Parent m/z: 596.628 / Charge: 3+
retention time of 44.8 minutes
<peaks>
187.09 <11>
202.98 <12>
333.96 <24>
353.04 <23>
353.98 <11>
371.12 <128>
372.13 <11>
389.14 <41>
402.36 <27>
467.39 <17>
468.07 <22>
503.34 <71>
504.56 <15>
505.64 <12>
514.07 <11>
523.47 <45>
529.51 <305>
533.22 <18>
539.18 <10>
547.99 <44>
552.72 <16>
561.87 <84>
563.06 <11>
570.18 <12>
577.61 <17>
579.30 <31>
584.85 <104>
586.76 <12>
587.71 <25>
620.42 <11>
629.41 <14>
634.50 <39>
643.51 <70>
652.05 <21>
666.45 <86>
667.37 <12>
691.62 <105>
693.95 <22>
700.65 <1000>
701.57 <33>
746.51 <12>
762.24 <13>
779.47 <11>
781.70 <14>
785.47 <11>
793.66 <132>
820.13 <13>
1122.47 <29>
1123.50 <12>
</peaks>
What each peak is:
402.36 → y3
503.34 → y4
666.45 → y5
333.96 → y5^2+
652.05 → y11^2+
700.65 → y12^2+
793.66 → y13^2+
529.51 → y13^3+
389.14 → b3
1122.47 → b10
561.87 → b10^2+
693.95 → b12^2+
691.62 → y12-H2O^2+
371.12 → b3-H2O
634.50 → b11-H2O^2+
372.13 → b3-H2O iso1
667.37 → y5 iso1
1123.50 → b10 iso1
Peptide call: DSWPIDHTGLYTNIR
P(correct): 99%
PTMs: none
Formula: C80H118N22O25
Explained intensity: 76%
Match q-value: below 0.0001

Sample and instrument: The biological material was derived from Verticillium longisporum. The sample: strain: Vl43; material: culture supernatant (exoproteome); medium: simulated xylem medium; time: 4 days in test medium after 4 days pre-culture. For digestion, trypsin was used. The fragmentation method was CID, and the measurements were made on LTQ Orbitrap Velos. Low-resolution MS/MS; allow 0.5 m/z on fragment masses.